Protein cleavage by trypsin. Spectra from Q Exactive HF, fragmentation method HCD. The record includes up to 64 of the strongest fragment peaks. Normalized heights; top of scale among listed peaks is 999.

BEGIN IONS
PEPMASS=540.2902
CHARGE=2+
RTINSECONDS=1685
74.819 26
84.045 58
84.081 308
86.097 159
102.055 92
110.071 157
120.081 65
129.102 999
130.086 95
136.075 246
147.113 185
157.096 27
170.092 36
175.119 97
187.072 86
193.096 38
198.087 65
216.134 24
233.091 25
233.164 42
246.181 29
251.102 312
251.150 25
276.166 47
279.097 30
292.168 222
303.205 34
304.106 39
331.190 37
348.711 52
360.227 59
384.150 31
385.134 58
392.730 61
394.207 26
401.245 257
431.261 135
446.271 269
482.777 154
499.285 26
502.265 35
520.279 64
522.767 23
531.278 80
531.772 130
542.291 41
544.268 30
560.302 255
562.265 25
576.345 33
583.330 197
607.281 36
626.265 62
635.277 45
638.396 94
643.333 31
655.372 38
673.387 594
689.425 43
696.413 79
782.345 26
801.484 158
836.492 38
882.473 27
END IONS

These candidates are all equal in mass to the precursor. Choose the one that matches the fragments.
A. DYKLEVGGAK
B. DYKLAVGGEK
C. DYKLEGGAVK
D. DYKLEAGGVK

Answer: D, DYKLEAGGVK.

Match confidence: 0.99
Ion assignments:
y1-H2O: 129.102
y7: 673.387
a2: 251.102
immonium K-NH3: 84.081
y8(2+): 401.245
y6: 560.302
immonium Y: 136.075
internal-YK: 292.168
y1: 147.113
immonium L/I: 86.097
y8: 801.484
y9(2+): 482.777
y5: 431.261
prec-NH3(2+): 531.772
y1-NH3: 130.086
immonium E: 102.055
b4: 520.279
y8-NH3(2+): 392.730
y4: 360.227
immonium E-H2O: 84.045
y6-H2O: 542.291
y7-H2O: 655.372
b4-H2O: 502.265
y3: 303.205
b2: 279.097
y2: 246.181
internal-GV: 157.096
y5(2+): 216.134